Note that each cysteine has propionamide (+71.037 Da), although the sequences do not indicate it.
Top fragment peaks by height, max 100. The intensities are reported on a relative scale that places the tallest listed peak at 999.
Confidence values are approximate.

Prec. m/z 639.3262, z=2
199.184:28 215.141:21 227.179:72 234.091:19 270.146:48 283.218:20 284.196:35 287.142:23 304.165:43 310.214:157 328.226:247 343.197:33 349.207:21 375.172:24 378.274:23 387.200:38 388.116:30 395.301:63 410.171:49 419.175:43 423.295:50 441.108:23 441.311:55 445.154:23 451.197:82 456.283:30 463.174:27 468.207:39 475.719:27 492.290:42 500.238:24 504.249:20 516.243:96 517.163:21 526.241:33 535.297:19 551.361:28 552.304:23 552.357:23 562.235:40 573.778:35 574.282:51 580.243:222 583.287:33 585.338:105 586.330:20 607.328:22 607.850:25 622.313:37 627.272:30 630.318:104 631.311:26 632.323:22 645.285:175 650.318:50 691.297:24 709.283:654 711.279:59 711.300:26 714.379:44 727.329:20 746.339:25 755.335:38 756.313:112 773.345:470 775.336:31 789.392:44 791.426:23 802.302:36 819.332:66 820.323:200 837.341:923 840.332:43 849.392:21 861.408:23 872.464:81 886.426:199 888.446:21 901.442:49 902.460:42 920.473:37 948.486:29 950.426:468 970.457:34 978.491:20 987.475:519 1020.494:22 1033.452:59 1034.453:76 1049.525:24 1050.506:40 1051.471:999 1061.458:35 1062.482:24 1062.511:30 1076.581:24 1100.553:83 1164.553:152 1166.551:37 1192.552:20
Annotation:
- 199.184: a2
- 215.141: internal-IT
- 227.179: b2
- 304.165: y2
- 310.214: b3-H2O
- 328.226: b3
- 343.197: internal-TLQ
- 387.200: y3-CH4SO
- 410.171: y6-H2O^2
- 419.175: y6^2
- 423.295: b4-H2O
- 441.311: b4
- 451.197: y3
- 456.283: internal-ITLQ
- 475.719: y7^2
- 500.238: internal-LQEE
- 516.243: y4-CH4SO
- 526.241: y8^2
- 551.361: b5-H2O
- 562.235: y4-H2O
- 573.778: y9-H2O^2
- 580.243: y4
- 607.328: p-CH4SO^2
- 630.318: p-H2O^2
- 645.285: y5-CH4SO
- 709.283: y5
- 773.345: y6-CH4SO
- 819.332: y6-H2O
- 820.323: y6-NH3
- 837.341: y6
- 886.426: y7-CH4SO
- 950.426: y7
- 987.475: y8-CH4SO
- 1033.452: y8-H2O
- 1034.453: y8-NH3
- 1051.471: y8
- 1100.553: y9-CH4SO
- 1164.553: y9
Possible identities:
1. IITLQEEM[Oxidation]ER: 99%
Elemental formula: C53H92N14O20S; Error: +3.6 ppm; Bond coverage: 8 of 9; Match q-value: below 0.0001; Taxon: Homo sapiens; Neutral mass: 1276.638 Da

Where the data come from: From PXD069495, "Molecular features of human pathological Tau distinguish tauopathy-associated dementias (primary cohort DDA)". Species: Homo sapiens. Sample details: material: cerebral cortex; clinical group: chronic traumatic encephalopathy; extract: sarkosyl-insoluble fraction. Proteins were proteolysed with trypsin. The mass spectrometer was timsTOF Pro.